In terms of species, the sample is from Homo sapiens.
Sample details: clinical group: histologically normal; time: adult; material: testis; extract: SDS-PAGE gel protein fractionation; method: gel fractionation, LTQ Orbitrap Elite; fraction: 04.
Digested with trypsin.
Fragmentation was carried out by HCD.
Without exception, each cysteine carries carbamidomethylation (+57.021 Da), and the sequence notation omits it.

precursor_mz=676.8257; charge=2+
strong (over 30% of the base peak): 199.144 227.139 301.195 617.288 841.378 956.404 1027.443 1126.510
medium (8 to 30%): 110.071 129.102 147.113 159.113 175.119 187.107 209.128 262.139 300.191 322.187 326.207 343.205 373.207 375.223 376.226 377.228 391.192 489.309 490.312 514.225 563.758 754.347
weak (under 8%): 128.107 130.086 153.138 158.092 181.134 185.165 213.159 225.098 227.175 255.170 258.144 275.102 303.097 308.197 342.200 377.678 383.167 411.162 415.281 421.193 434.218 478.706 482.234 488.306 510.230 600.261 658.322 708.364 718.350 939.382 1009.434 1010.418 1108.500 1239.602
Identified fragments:
a(2): 199.144
y(9): 1027.443
y(5): 617.288
b(2): 227.139
y(10): 1126.510
y(7): 841.378
y(8): 956.404
y(9)^2+: 514.225
y(1): 175.119
b(3): 326.207
y(10)^2+: 563.758
y(6): 754.347
y(3): 391.192
b(2)-H2O: 209.128
imm(H): 110.071
SH internal: 225.098
y(5)-NH3: 600.261
y(6)^2+: 377.678
y(11): 1239.602
ADSH internal: 411.162
y(8)^2+: 478.706
y(9)-NH3: 1010.418
y(10)-H2O: 1108.500
b(3)-H2O: 308.197
LV-CO internal: 185.165
b(7)-H2O: 718.350
y(7)^2+: 421.193
y(9)-H2O: 1009.434
y(8)-NH3: 939.382
y(1)-NH3: 158.092
LV internal: 213.159
Best match: (+42.01)-ALVADSHPESER, very strong
Chemical formula: C56H89N17O22; Monoisotopic mass: 1351.6368 Da; Explained intensity: 67%; Bond coverage: 9 of 11; Protein match: Spectrin beta chain, non-erythrocytic 1 (SPTBN1, Q01082); Position in protein: 1657-1668; Stretches of unproven order: P8-E9, S10-E11